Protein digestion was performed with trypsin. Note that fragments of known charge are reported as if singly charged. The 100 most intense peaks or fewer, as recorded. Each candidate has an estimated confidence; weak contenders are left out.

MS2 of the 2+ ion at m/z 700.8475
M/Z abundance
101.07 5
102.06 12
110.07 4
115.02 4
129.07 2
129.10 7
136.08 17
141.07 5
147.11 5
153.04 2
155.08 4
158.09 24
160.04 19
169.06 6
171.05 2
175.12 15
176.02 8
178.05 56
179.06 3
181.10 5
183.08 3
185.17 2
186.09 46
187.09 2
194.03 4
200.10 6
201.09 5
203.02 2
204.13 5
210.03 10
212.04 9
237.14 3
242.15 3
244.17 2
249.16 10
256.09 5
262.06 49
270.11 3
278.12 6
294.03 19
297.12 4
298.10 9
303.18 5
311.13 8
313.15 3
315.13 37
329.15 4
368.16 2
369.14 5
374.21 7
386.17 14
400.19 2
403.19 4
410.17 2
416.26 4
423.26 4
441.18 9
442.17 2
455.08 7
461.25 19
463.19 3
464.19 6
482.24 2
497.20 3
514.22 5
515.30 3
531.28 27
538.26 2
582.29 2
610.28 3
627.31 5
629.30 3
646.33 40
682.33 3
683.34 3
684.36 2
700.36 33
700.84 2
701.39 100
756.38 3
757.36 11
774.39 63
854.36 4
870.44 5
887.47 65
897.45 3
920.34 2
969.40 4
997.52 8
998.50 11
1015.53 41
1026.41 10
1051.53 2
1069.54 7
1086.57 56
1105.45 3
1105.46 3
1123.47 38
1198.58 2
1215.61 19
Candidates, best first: {"NAEAQLQNASAQR": "almost certain"}
Theoretical neutral mass: 1399.6804 Da
Backbone bonds with an ion: 10 of 12
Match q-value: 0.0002
Peaks accounted for: 101.07: Imm-Q | 102.06: Imm-E | 158.09: a2 | 169.06: b2-17 | 175.12: y1 | 183.08: internal AE-18 | 186.09: b2 | 187.09: b2 isotope | 200.10: internal AQ | 201.09: internal AE | 242.15: internal QL | 297.12: b3-18 | 298.10: b3-17 | 303.18: y2 | 311.13: internal EAQ-18 | 315.13: b3 | 329.15: internal EAQ | 369.14: b4-17 | 374.21: y3 | 386.17: b4 | 400.19: internal AEAQ | 461.25: y4 | 497.20: b5-17 | 514.22: b5 | 610.28: b6-17 | 627.31: b6 | 629.30: y6-17 | 646.33: y6 | 700.84: p(2+) | 756.38: y7-18 | 757.36: y7-17 | 774.39: y7 | 870.44: y8-17 | 887.47: y8 | 997.52: y9-18 | 998.50: y9-17 | 1015.53: y9 | 1069.54: y10-17 | 1086.57: y10 | 1198.58: y11-17 | 1215.61: y11